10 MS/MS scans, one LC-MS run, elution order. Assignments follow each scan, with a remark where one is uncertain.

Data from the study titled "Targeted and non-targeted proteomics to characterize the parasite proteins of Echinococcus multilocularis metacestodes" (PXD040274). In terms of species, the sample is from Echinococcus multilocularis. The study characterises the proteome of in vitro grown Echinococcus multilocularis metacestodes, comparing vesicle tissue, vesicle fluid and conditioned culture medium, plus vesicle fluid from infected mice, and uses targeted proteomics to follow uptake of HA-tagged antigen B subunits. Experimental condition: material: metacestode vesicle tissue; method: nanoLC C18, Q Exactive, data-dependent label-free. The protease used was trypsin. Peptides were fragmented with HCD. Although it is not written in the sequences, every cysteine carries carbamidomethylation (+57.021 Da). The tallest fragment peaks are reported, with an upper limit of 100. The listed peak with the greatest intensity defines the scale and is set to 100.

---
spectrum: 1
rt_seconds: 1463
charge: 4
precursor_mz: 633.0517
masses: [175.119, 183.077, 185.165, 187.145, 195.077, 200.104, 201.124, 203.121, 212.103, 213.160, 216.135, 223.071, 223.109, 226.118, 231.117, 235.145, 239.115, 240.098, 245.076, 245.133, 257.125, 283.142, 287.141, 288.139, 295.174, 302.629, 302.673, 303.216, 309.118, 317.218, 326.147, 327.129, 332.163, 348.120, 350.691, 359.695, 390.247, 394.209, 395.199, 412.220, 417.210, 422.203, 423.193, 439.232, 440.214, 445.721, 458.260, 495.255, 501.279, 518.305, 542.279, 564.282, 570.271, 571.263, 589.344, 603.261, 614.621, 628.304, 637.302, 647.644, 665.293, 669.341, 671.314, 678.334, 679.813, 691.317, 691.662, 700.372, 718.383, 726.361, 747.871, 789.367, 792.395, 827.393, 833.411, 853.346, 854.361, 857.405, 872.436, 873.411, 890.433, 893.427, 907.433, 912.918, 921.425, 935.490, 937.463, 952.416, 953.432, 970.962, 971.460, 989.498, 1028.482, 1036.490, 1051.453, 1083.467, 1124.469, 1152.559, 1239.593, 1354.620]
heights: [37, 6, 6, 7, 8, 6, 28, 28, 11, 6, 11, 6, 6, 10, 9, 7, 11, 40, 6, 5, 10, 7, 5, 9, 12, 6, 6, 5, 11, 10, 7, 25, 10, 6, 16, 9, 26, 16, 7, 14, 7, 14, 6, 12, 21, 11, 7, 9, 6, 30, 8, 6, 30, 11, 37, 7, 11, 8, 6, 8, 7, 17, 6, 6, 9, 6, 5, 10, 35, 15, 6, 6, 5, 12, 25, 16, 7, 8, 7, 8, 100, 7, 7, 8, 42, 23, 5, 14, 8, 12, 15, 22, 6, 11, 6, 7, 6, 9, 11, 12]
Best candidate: QQSIMVGMGNKDSYVGDEAQSKR isolated at M+1
Confidence in the match: 99%
Protein's organism: Echinococcus multilocularis
Annotated peaks: y1 (175.119), int. AQ (200.104), int. SI (201.124), int. MV-CO (203.121), int. SK (216.135), int. MV (231.117), b2-H2O (239.115), b2-NH3 (240.098), int. DE (245.076), int. IM (245.133), b2 (257.125), int. MVG (288.139), y5 2+ (295.174), y2 (303.216), b3-H2O (326.147), b3-NH3 (327.129), int. SIM (332.163), y6-H2O 2+ (350.691), y6 2+ (359.695), y3 (390.247), y7 2+ (417.210), b4-H2O (439.232), b4-NH3 (440.214), y8 2+ (445.721), y9 2+ (495.255), y4-NH3 (501.279), y4 (518.305), b5-H2O (570.271), y5 (589.344), y17 3+ (614.621), precursor-H2O 4+ (628.304), y18 3+ (647.644), b6-H2O (669.341), b13-H2O 2+ (679.813), y19 3+ (691.317), y6-H2O (700.372), y6 (718.383), b7-H2O (726.361), y15 2+ (827.393), y7 (833.411), b8-H2O (857.405), y8-NH3 (873.411), y8 (890.433), y17-NH3 2+ (912.918), y17 2+ (921.425), y18 2+ (970.962), y18 2+ 13C (971.460), y9 (989.498), y19 2+ (1036.490), y10 (1152.559), y11 (1239.593), y12 (1354.620)

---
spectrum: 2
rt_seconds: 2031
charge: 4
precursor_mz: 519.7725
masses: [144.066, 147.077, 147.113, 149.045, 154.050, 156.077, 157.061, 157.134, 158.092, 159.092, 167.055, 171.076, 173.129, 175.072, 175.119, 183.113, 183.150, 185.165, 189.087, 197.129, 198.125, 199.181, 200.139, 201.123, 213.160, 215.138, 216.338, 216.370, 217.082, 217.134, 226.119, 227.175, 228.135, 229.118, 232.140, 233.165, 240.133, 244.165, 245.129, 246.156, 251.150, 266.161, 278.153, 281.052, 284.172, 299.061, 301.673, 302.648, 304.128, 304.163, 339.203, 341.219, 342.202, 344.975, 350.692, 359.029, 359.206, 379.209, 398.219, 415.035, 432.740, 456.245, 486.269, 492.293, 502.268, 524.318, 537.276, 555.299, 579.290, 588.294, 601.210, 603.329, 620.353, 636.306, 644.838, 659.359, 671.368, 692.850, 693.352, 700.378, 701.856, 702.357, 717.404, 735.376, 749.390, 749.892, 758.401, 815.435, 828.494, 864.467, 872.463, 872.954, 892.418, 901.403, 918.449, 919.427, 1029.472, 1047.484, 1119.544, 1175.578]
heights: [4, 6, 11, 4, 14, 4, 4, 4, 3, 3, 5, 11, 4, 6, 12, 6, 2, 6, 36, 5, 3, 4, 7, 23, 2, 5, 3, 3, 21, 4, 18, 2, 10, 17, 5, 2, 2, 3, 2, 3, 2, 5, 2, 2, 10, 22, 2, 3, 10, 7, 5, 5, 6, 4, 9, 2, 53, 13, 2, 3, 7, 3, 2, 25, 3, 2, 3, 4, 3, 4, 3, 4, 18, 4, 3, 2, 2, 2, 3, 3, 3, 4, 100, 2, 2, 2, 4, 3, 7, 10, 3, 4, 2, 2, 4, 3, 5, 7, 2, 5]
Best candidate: SEIDLLNIKETFDRDHK isolated at M+3
Confidence in the match: 98%
Protein's organism: Echinococcus multilocularis
Annotated peaks: y1 (147.113), a2 (189.087), b2 (217.082), y2-H2O (266.161), y4 2+ (278.153), y2 (284.172), y4 (555.299), y9-H2O 2+ (579.290), y9 2+ (588.294), y10 2+ (644.838), b6 (671.368), y11-H2O 2+ (692.850), y11-NH3 2+ (693.352), y11 2+ (701.856), y11 2+ 13C (702.357), y12-H2O 2+ (749.390), y12-NH3 2+ (749.892), y12 2+ (758.401), y14 2+ (872.463), y7 (918.449), y8-H2O (1029.472), y8 (1047.484), y9 (1175.578)

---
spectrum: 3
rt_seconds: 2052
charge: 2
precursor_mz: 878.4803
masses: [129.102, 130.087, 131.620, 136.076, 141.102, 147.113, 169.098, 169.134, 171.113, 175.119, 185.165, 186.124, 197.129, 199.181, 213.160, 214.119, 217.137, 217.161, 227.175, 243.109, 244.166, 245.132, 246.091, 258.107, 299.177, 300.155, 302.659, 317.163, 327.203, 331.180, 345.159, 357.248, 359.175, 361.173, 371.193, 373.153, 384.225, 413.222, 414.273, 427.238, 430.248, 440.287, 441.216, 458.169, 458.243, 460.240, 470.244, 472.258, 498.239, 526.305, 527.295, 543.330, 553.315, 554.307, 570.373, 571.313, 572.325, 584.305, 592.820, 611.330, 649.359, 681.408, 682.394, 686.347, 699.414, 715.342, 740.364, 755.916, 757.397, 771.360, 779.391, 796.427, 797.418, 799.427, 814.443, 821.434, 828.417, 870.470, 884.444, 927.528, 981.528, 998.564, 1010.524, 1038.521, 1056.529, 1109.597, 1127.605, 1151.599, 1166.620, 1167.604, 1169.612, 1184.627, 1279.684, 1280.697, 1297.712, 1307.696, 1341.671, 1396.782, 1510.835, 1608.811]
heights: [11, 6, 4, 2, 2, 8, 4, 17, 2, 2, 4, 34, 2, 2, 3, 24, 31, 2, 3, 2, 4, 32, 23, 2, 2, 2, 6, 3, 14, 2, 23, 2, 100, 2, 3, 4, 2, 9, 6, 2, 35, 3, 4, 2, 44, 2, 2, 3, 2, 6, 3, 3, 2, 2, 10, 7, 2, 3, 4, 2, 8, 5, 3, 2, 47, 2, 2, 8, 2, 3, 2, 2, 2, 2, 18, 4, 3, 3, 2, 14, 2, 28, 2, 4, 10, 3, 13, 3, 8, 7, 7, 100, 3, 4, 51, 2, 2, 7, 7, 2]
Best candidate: IMNVIGEAIDERGPIK isolated at M+1
Confidence in the match: 99%
Protein's organism: Echinococcus multilocularis
Annotated peaks: y1-H2O (129.102), y1-NH3 (130.087), y1 (147.113), int. IG (171.113), int. VI-CO (185.165), int. NV-CO (186.124), int. VI (213.160), int. NV (214.119), a2 (217.137), b2 (245.132), int. MN (246.091), int. GEA (258.107), int. IGE (300.155), int. NVI (327.203), a3 (331.180), int. MNV (345.159), y3 (357.248), b3 (359.175), int. IGEA (371.193), int. NVIG (384.225), y4 (414.273), a4 (430.248), b4-NH3 (441.216), b4 (458.243), b5-H2O (553.315), b5-NH3 (554.307), y5 (570.373), y11-NH3 2+ (584.305), y11 2+ (592.820), y12 2+ (649.359), y6-H2O (681.408), y6-NH3 (682.394), y6 (699.414), b7-NH3 (740.364), y14 2+ (755.916), b7 (757.397), y7-H2O (796.427), y7-NH3 (797.418), y7 (814.443), y15 2+ (821.434), y8 (927.528), y9-NH3 (981.528), y9 (998.564), b10-H2O (1038.521), y10-H2O (1109.597), y10 (1127.605), y11-H2O (1166.620), y11-NH3 (1167.604), y11 (1184.627), y12 (1297.712), y13 (1396.782), y14 (1510.835)

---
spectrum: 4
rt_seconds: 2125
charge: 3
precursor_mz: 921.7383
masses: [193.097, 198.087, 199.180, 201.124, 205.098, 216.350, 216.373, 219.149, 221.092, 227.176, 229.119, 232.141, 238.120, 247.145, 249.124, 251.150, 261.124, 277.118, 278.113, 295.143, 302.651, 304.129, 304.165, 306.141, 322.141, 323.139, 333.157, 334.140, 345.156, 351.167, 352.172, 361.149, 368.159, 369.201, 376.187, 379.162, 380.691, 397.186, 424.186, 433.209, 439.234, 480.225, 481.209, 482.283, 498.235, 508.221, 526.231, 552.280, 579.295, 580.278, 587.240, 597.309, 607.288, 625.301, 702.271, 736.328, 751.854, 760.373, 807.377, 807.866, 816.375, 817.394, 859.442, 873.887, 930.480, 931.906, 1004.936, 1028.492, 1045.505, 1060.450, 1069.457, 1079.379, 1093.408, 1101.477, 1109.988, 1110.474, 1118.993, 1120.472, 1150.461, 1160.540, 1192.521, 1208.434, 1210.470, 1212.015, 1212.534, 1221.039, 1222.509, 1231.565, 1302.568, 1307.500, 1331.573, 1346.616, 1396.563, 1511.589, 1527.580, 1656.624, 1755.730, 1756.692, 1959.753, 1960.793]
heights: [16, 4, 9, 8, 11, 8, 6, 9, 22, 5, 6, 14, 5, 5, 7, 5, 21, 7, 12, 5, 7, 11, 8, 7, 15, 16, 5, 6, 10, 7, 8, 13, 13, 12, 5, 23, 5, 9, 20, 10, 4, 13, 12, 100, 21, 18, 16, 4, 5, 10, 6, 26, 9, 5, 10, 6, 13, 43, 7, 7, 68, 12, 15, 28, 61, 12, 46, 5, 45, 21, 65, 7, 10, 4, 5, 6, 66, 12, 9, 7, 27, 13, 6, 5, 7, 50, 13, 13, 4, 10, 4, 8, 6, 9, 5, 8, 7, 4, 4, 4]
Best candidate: TGYGFVEFDDERDADDAVYDLHGR isolated at M+1
Confidence in the match: 99%
Protein's organism: Echinococcus multilocularis
Annotated peaks: int. GY-CO (193.097), int. VE-CO (201.124), int. GF (205.098), int. FV-CO (219.149), int. GY (221.092), int. VE (229.119), y2 (232.141), int. FV (247.145), int. EF-CO (249.124), int. LH (251.150), int. EF (277.118), int. GYG (278.113), b3-H2O (304.129), int. GFV (304.165), b3 (322.141), a4 (351.167), y3-NH3 (352.172), b4-H2O (361.149), int. YGF (368.159), y3 (369.201), int. FVE (376.187), b4 (379.162), y6 2+ (380.691), int. GFVE (433.209), y4 (482.283), a5 (498.235), b5-H2O (508.221), b5 (526.231), y5-H2O (579.295), y5-NH3 (580.278), y5 (597.309), b6-H2O (607.288), b6 (625.301), b7-H2O (736.328), y13 2+ (751.854), y6 (760.373), y14-H2O 2+ (807.377), y14-NH3 2+ (807.866), y14 2+ (816.375), y7 (859.442), y15 2+ (873.887), y8 (930.480), y17 2+ (1004.936), y9 (1045.505), y18-H2O 2+ (1060.450), y18 2+ (1069.457), y19-H2O 2+ (1109.988), y19-NH3 2+ (1110.474), y19 2+ (1118.993), y10 (1160.540), y20 2+ (1192.521), y21-NH3 2+ (1212.534), y21 2+ (1221.039), y11 (1231.565), y22 2+ (1302.568)

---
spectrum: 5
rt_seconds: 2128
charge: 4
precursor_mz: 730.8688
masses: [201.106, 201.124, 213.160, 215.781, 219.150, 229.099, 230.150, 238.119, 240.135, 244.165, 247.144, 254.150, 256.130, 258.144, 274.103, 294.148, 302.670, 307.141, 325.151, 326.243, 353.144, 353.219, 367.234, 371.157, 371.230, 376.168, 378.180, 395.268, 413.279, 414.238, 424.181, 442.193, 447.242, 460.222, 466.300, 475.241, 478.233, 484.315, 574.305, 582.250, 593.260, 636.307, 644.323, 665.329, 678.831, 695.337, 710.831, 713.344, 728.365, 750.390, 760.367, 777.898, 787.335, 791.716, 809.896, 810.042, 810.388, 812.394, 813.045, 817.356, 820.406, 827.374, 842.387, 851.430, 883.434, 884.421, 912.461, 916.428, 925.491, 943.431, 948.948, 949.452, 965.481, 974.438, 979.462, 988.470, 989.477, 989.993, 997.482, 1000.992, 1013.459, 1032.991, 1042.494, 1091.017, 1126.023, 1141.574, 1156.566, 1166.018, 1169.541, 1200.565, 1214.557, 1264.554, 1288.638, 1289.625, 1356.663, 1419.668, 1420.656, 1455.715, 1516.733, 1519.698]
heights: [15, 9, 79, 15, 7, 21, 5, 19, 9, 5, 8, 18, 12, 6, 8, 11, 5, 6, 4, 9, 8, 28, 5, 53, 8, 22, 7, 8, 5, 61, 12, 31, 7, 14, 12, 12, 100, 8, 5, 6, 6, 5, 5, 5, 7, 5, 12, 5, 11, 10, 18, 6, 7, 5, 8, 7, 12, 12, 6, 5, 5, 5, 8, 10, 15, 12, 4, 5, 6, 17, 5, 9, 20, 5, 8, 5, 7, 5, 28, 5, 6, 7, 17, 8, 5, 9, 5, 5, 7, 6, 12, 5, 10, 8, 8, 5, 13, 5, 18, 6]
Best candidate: VIISAPSADAPMFVVGVNHEKYDPSM[Oxidation]K isolated at M+2
Confidence in the match: 99%
Protein's organism: Echinococcus multilocularis
Annotated peaks: b2 (213.160), y2-CH4SO (230.150), int. SAP-H2O (238.119), int. SAP (256.130), int. SAD (274.103), y2 (294.148), b3 (326.243), int. PSAD (371.157), int. PMF (376.168), b4-H2O (395.268), b4 (413.279), y4-CH4SO (414.238), int. PSADA (442.193), y4-H2O (460.222), b5-H2O (466.300), y4 (478.233), b5 (484.315), int. PMFVV (574.305), y5 (593.260), y17 3+ (665.329), y12-CH4SO 2+ (678.831), y12 2+ (710.831), y13-CH4SO 2+ (728.365), y13 2+ (760.367), y14-CH4SO 2+ (777.898), y14 2+ (809.896), y22 3+ (812.394), y15-CH4SO 2+ (851.430), y15 2+ (883.434), y7 (884.421), b10 (925.491), y16 2+ (948.948), y16 2+ 13C (949.452), y17-CH4SO 2+ (965.481), y17-H2O 2+ (988.470), y17 2+ (997.482), y18-CH4SO 2+ (1000.992), y8 (1013.459), y18 2+ (1032.991), y20 2+ (1126.023), y21 2+ (1169.541), y10-CH4SO (1200.565), y10 (1264.554), y12 (1420.656), y13-CH4SO (1455.715), y13 (1519.698)

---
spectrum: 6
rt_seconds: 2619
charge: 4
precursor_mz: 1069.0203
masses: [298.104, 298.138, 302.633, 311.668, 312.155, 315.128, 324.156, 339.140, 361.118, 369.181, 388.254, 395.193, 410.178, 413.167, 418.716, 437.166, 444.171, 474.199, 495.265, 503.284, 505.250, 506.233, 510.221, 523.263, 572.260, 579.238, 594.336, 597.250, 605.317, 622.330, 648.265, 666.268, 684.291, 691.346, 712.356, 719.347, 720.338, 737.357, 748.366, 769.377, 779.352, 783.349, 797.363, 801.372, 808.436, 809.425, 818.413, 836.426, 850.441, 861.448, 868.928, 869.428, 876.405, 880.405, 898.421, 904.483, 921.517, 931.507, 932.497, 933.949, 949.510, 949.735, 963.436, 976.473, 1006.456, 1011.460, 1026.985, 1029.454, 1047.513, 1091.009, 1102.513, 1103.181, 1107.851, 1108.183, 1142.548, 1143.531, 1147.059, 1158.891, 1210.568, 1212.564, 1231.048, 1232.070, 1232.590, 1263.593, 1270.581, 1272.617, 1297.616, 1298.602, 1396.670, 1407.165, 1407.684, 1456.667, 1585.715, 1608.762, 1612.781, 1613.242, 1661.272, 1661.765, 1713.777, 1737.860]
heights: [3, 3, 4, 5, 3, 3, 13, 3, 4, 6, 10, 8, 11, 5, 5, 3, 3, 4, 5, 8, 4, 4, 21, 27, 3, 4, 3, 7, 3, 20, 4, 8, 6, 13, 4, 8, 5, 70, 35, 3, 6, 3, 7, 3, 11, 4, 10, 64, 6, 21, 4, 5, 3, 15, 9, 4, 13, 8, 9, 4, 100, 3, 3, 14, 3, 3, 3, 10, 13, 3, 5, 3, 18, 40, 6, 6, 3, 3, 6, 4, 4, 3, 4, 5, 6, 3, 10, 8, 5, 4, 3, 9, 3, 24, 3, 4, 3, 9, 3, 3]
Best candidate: HSNALVDVLPPEADSSITMLQ[Deamidated]ADEKPDVSYADIGGMDLQK isolated at M+2
Confidence in the match: 65%
Alternatives: HSNALVDVLPPEADSSITMLQADEKPDVSYADIGGMDLQK isolated at M+3 - 20%
The 1 Da shift has two readings: isotope or deamidation.
Protein's organism: Echinococcus multilocularis
Annotated peaks (first sequence): int. PEA (298.138), b6 2+ (311.668), int. PDV (312.155), int. PPE (324.156), b3 (339.140), int. GGMD (361.118), b7 2+ (369.181), y3 (388.254), int. PPEA (395.193), b4 (410.178), int. PEAD (413.167), b8 2+ (418.716), int. SYAD (437.166), a5 (495.265), y4 (503.284), b5-H2O (505.250), b5-NH3 (506.233), int. PPEAD (510.221), b5 (523.263), a6 (594.336), int. PPEADS (597.250), b6 (622.330), y6 (691.346), b7-H2O (719.347), b7-NH3 (720.338), b7 (737.357), y7 (748.366), a8 (808.436), b8-H2O (818.413), b8 (836.426), y8 (861.448), y16 2+ (868.928), y16 2+ 13C (869.428), a9 (921.517), b9-H2O (931.507), b9 (949.510), y9 (976.473), y10 (1047.513), y20 2+ (1091.009), y31 3+ (1108.183), y11 (1210.568), y23 2+ (1263.593), y12 (1297.616), y13 (1396.670), y26 2+ (1407.165), y15 (1608.762), b30 2+ (1612.781), y30 2+ (1613.242), y31 2+ (1661.765)

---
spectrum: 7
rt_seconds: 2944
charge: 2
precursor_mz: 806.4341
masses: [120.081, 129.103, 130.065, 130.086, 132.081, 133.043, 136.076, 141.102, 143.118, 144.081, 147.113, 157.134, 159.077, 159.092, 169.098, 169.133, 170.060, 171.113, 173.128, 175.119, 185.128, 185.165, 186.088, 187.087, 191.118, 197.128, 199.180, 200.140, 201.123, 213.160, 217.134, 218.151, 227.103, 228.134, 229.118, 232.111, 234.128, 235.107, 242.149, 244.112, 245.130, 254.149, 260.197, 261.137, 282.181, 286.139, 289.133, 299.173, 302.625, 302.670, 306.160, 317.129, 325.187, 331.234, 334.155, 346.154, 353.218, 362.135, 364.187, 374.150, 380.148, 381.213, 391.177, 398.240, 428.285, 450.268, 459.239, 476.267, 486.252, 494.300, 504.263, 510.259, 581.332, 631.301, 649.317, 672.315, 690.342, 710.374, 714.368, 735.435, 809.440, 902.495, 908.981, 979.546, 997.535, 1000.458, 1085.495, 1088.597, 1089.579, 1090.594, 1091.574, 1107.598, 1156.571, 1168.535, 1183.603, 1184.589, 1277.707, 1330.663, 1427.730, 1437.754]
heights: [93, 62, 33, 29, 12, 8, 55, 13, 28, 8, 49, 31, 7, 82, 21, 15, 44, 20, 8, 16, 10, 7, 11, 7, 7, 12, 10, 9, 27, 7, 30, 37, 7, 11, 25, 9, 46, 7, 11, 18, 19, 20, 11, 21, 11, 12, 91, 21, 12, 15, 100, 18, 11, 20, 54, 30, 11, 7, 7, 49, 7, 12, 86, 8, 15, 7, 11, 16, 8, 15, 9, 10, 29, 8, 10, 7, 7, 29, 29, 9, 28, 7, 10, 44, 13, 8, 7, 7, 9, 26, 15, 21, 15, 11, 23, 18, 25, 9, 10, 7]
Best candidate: WFGIQGLVESYIAK isolated at M+1
Confidence in the match: 99%
Protein's organism: Echinococcus multilocularis
Annotated peaks: Imm-F (120.081), y1-H2O (129.103), y1-NH3 (130.086), Imm-Y (136.076), int. GI-CO (143.118), y1 (147.113), int. IA-CO (157.134), Imm-W (159.092), int. GI (171.113), int. IA (185.128), int. LV-CO (185.165), int. QG (186.088), y2-H2O (200.140), y2-NH3 (201.123), int. LV (213.160), y2 (218.151), int. VE (229.118), int. IQ (242.149), int. GIQ (299.173), a2 (306.160), y3 (331.234), b2 (334.155), int. ESY-H2O (362.135), int. SYI (364.187), int. ESY (380.148), b3 (391.177), int. QGLV (398.240), a4 (476.267), b4-H2O (486.252), y4 (494.300), b4 (504.263), y5 (581.332), b6-NH3 (672.315), y6 (710.374), y7 (809.440), y9 (979.546), y10-H2O (1089.579), y10-NH3 (1090.594), y10 (1107.598), y12 (1277.707)

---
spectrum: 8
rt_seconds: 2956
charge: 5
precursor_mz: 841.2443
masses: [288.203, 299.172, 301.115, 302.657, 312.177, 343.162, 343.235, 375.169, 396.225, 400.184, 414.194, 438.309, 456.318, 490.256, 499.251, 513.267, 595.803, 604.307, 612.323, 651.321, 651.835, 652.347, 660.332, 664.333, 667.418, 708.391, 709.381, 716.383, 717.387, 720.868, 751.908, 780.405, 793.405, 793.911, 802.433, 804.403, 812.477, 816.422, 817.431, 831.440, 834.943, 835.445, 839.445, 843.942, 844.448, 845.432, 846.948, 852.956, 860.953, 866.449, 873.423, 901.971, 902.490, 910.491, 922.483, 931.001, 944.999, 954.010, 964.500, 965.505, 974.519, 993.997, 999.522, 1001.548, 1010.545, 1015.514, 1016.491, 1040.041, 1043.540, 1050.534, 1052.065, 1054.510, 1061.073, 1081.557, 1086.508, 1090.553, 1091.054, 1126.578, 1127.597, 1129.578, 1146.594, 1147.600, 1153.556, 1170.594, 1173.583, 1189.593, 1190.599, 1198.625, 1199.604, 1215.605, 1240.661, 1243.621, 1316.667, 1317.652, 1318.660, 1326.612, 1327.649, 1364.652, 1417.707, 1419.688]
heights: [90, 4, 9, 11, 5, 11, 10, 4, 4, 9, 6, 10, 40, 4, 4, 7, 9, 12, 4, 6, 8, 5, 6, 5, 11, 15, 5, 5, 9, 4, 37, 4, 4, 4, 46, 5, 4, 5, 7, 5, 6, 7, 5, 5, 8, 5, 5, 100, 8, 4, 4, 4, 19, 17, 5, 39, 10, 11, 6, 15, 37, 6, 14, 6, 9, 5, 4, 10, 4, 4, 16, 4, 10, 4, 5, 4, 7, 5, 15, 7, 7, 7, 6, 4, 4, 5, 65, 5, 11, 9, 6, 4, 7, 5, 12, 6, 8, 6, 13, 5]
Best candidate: TLKLPNPNYSDLNHLVSLTMSGVTTSLRFPGQLNSDLR isolated at M+3
Confidence in the match: 99%
Protein's organism: Echinococcus multilocularis
Annotated peaks: y2 (288.203), int. GQL (299.172), y5 2+ (302.657), int. DLN (343.162), b3 (343.235), int. PNY (375.169), int. PGQL (396.225), b4-H2O (438.309), b4 (456.318), y4 (490.256), y5 (604.307), b6 (667.418), y12 2+ (708.391), y6 (717.387), y13 2+ (751.908), b21 3+ (780.405), y14-NH3 2+ (793.911), y14 2+ (802.433), b14 2+ (804.403), y15-H2O 2+ (843.942), y15-NH3 2+ (844.448), y15 2+ (852.956), b15 2+ (860.953), b16-NH3 2+ (901.971), y16 2+ (902.490), b16 2+ (910.491), y17-NH3 2+ (922.483), y17 2+ (931.001), b17-H2O 2+ (944.999), b17 2+ (954.010), y18-H2O 2+ (965.505), y18 2+ (974.519), y9 (999.522), b18-H2O 2+ (1001.548), b18 2+ (1010.545), y19 2+ (1040.041), b19-H2O 2+ (1052.065), b19 2+ (1061.073), y20-H2O 2+ (1081.557), y20 2+ (1090.553), y20 2+ 13C (1091.054), b20 2+ (1126.578), y10-NH3 (1129.578), y10 (1146.594), y10 13C (1147.600), b22-H2O 2+ (1189.593), y22 2+ (1190.599), b22 2+ (1198.625), b11 (1243.621)

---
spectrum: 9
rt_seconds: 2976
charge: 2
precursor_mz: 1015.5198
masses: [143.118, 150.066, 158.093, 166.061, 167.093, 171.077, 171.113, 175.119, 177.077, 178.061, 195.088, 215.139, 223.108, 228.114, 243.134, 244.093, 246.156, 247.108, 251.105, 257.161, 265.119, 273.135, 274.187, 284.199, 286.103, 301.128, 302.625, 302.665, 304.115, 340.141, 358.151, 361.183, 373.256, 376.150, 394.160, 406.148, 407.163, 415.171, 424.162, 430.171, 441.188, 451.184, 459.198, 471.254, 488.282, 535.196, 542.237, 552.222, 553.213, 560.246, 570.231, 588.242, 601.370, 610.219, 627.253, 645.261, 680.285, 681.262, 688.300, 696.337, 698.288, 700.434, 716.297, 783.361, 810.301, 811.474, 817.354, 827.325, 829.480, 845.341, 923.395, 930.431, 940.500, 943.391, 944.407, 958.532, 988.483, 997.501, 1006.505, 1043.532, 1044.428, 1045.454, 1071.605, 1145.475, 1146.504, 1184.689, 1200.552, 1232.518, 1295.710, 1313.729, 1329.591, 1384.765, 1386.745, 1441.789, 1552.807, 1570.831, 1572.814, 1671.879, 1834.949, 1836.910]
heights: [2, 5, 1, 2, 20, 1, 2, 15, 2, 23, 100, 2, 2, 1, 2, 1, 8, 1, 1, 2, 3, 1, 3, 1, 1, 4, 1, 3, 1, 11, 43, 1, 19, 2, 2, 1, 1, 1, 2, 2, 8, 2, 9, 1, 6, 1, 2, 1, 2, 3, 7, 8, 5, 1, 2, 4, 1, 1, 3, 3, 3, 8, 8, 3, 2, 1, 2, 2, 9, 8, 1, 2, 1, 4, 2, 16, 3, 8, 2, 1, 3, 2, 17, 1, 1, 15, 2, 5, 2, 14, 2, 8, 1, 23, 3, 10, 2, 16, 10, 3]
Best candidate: GHYTEGAELIEEVLDVVR isolated at M+1
Confidence in the match: 99%
Protein's organism: Echinococcus multilocularis
Annotated peaks: y1-NH3 (158.093), a2 (167.093), y1 (175.119), b2-H2O (177.077), b2 (195.088), int. EL-CO (215.139), int. EL (243.134), int. YT-H2O (247.108), y2-NH3 (257.161), int. YT (265.119), int. HY-CO (273.135), y2 (274.187), int. HY (301.128), b3-H2O (340.141), b3 (358.151), y3 (373.256), int. YTE-H2O (376.150), int. YTE (394.160), b4-H2O (441.188), int. YTEG (451.184), b4 (459.198), y4-NH3 (471.254), y4 (488.282), a5 (560.246), b5-H2O (570.231), b5 (588.242), y5 (601.370), b6-H2O (627.253), b6 (645.261), a7 (688.300), b7-H2O (698.288), y6 (700.434), b7 (716.297), y7-H2O (811.474), b8-H2O (827.325), y7 (829.480), b8 (845.341), precursor-NH3 2+ (1006.505), y9 (1071.605), y10 (1184.689), b11 (1200.552), y11-H2O (1295.710), y11 (1313.729), b12 (1329.591), y12 (1384.765), y13 (1441.789), y14 (1570.831), y15 (1671.879), y16 (1834.949), b17-H2O (1836.910)

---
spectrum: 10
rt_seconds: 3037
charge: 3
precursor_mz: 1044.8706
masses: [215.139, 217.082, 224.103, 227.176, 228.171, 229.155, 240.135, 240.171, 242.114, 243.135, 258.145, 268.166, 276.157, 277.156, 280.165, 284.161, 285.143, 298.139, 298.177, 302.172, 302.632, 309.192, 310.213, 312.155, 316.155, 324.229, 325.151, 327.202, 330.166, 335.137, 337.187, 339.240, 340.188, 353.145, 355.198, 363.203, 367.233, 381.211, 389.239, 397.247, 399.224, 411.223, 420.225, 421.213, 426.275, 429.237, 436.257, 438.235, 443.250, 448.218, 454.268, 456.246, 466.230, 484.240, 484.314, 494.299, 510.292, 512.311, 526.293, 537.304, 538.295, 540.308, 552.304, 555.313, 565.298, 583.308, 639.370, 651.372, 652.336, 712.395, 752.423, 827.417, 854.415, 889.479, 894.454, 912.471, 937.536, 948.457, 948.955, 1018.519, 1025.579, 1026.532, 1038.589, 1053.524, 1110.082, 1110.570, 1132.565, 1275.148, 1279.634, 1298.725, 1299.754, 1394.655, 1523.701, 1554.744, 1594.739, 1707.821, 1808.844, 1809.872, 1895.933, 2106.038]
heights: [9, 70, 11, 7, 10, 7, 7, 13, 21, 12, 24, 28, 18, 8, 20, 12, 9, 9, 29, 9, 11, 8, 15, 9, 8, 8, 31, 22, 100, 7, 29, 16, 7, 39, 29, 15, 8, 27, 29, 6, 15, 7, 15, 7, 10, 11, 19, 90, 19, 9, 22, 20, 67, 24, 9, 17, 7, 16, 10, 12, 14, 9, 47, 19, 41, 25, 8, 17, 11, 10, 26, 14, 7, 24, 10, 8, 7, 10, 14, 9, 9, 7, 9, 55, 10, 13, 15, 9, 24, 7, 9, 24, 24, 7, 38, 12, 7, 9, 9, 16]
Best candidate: ESGPLVSELLPLSTLAEDFNEHTVYLEK isolated at M+2
Confidence in the match: 99%
Protein's organism: Echinococcus multilocularis
Annotated peaks: int. TL (215.139), b2 (217.082), int. SGP-H2O (224.103), int. LL (227.176), int. SGP (242.114), int. EL (243.135), y2-H2O (258.145), int. GPL (268.166), y2 (276.157), int. YL (277.156), int. PLS-H2O (280.165), int. LST-H2O (284.161), int. PLS (298.177), int. LST (302.172), int. PLV (310.213), int. SEL-H2O (312.155), int. LLP (324.229), int. SEL (330.166), b4-H2O (353.145), int. SGPL (355.198), int. GPLV (367.233), y3 (389.239), int. PLVS (397.247), int. PLST (399.224), int. LVSE (429.237), int. SELL (443.250), a5 (456.246), b5-H2O (466.230), b5 (484.240), int. PLSTL (512.311), y4 (552.304), a6 (555.313), b6-H2O (565.298), b6 (583.308), int. PLVSEL (639.370), y5 (651.372), b7-H2O (652.336), y6 (752.423), y14 2+ (854.415), y7 (889.479), b9-H2O (894.454), b9 (912.471), y16 2+ (948.457), y16 2+ 13C (948.955), y8 (1018.519), y18 2+ (1053.524), y9 (1132.565), y10 (1279.634), y11 (1394.655), y12 (1523.701), y13 (1594.739), y14 (1707.821), y18 (2106.038)